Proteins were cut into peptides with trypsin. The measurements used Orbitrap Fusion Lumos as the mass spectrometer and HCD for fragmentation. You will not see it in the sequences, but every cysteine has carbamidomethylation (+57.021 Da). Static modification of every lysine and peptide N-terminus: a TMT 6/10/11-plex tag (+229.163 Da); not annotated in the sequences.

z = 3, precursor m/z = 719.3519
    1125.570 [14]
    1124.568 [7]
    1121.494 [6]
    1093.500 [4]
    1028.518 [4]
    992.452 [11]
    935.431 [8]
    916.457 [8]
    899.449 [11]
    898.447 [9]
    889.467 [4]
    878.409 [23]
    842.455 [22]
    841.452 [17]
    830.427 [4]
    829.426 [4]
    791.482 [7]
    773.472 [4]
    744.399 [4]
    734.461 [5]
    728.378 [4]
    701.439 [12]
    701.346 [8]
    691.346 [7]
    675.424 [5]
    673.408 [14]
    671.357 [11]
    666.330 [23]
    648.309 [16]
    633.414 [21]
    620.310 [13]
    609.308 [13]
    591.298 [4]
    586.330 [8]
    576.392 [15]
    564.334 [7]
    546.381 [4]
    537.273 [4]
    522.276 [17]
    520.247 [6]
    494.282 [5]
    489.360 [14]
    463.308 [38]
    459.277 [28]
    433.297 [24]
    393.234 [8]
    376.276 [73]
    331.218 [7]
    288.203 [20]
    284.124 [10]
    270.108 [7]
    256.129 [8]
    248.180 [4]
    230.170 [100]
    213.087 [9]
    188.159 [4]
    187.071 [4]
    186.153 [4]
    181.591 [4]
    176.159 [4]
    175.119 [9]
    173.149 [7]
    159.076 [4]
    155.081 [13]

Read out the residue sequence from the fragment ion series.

The precursor m/z of 719.3519 at charge 3+ translates to a neutral mass of 2155.034 Da.

y ladder from the C-terminus, baseline water + proton = 19.018:
y1 376.276: +357.258 = K(+229.16)
y2 489.360: +113.084 = L/I
y3 576.392: +87.032 = S
y4 633.414: +57.022 = G
y5 734.461: +101.047 = T
y6 791.482: +57.021 = G
End of the y ladder to MH+: 1364.56 = residues not identified by this step

From the N-terminus, the b series, with one proton (1.007) as its origin:
b1 393.234: +392.227 = Y with the terminal +229.16
b2 522.276: +129.042 = E
b3 609.308: +87.032 = S
b4 666.330: +57.022 = G
b6 878.409: +212.079 = a gap that could be D + P
b7 935.431: +57.022 = G
b8 992.452: +57.021 = G
b9 1121.494: +129.042 = E

Given the precursor mass, the b ion at 1121.494 and the y ion at 791.482 break bonds that are 244.07 apart: a gap that could be D + E, or M(+15.99) + P

These steps get as far as YESG[212.079 Da]GGE[244.07 Da]GTGSLK, leaving the gaps open. L stands for leucine or isoleucine, which have the same mass.

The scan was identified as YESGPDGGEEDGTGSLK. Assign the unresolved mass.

Gap 212.079 -> PD (212.080)
Gap 244.07 -> ED (244.070)
Peptide mass: 2155.032 Da (calculated).

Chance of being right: 99%
Peak labels:
230.170 tag ion
270.108 GPD internal
376.276 y1
393.234 b1
489.360 y2
494.282 a2
522.276 b2
576.392 y3
591.298 b3-H2O
609.308 b3
633.414 y4
666.330 b4
734.461 y5
773.472 y6-H2O
791.482 y6
878.409 b6
935.431 b7
992.452 b8
1093.500 a9
1121.494 b9
Probably mixed in: TQPDGTSIPGEPASPVSQR (3+), giving y1 175.119, b2 459.277, y5 586.330, b4 671.357, b5 728.378, y7 744.399, b6 829.426, y8 841.452, b7 916.457, y11 1124.568